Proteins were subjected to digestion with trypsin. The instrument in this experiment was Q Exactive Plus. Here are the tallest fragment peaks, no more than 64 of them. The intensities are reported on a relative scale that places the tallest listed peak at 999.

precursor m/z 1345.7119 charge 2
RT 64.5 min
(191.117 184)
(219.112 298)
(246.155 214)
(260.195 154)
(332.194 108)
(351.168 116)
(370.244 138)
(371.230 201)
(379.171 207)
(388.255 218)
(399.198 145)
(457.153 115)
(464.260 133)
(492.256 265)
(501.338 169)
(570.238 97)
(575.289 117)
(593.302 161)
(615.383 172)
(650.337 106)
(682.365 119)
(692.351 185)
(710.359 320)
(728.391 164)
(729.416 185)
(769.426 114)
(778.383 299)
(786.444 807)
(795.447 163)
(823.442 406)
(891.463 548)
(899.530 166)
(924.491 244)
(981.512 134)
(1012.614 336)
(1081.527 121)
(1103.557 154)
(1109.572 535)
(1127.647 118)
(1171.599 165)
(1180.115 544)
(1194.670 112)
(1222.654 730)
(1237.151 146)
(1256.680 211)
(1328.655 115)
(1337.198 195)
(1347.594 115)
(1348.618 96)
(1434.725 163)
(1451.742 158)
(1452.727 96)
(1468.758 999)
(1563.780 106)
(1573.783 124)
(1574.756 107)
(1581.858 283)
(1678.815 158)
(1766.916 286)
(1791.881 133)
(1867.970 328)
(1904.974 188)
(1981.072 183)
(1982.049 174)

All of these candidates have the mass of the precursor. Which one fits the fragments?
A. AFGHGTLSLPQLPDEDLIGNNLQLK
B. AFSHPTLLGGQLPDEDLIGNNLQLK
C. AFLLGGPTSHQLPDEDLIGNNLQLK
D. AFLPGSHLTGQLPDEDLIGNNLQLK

Answer: D

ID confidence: confident, 99%
Identified fragments: [(260.195, "y2+ +LK"), (388.255, "y3+ +Q"), (501.338, "y4+ +L"), (615.383, "y5+ +N"), (729.416, "y6+ +N"), (786.444, "y7+ +G"), (899.530, "y8+ +I"), (1012.614, "y9+ +L"), (1127.647, "y10+ +D"), (1256.680, "y11+ +E"), (1468.758, "y13+ +PD"), (1581.858, "y14+ +L"), (1766.916, "y16+ +GQ"), (1867.970, "y17+ +T"), (1981.072, "y18+ +L"), (1180.115, "y22++"), (219.112, "b2+ +AF"), (332.194, "b3+ +L"), (710.359, "b7+"), (823.442, "b8+ +L"), (924.491, "b9+ +T"), (981.512, "b10+ +G"), (1109.572, "b11+ +Q"), (1222.654, "b12+ +L"), (1434.725, "b14+ +PD"), (1563.780, "b15+ +E"), (1678.815, "b16+ +D"), (1791.881, "b17+ +L"), (1904.974, "b18+ +I"), (370.244, "y3-H2O+"), (371.230, "y3-NH3+"), (769.426, "y7-NH3+"), (1451.742, "y13-NH3+"), (1171.599, "y22-NH3++"), (692.351, "b7-H2O+"), (191.117, "a2+"), (682.365, "a7+"), (795.447, "a8+"), (1337.198, "precursor-NH3++"), (379.171, "internal-PGSH"), (399.198, "internal-IGNN"), (457.153, "internal-PDED"), (492.256, "internal-PGSHL"), (570.238, "internal-PDEDL"), (593.302, "internal-PGSHLT")]